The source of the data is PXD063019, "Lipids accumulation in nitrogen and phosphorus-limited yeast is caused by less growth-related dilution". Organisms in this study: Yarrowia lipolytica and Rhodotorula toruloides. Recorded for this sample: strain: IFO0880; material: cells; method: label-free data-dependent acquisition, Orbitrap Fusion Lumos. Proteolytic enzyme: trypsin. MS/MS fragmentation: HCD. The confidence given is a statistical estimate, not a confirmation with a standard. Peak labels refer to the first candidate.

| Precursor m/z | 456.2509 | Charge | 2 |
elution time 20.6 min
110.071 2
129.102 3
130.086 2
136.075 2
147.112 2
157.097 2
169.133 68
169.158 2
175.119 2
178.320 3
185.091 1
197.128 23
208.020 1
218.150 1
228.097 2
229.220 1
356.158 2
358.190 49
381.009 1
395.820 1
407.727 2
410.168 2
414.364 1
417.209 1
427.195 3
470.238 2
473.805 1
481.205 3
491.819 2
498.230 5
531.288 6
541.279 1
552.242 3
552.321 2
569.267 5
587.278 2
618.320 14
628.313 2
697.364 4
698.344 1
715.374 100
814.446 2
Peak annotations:
| m/z | ion |
|---|---|
| 129.10 | y1-H2O |
| 130.09 | y1-NH3 |
| 147.11 | y1 |
| 157.10 | internal-PS-CO |
| 169.13 | a2 |
| 185.09 | internal-PS |
| 197.13 | b2 |
| 218.15 | y2 |
| 356.16 | internal-PSGN |
| 358.19 | y8^2 |
| 407.73 | y9^2 |
| 427.20 | internal-PSGNA |
| 498.23 | internal-PSGNAA |
| 531.29 | y6 |
| 618.32 | y7 |
| 697.36 | y8-H2O |
| 698.34 | y8-NH3 |
| 715.37 | y8 |
| 814.45 | y9 |
Suggested sequence: PVPSGNAAAK
P(correct): 99%
Chemical formula: C39H66N12O13 | Calculated monoisotopic mass: 910.4872 Da | Share of listed intensity explained: 87% | Bond coverage: 6 of 9 | Observed mass: 910.487 Da | Termini: one end was not made by the enzyme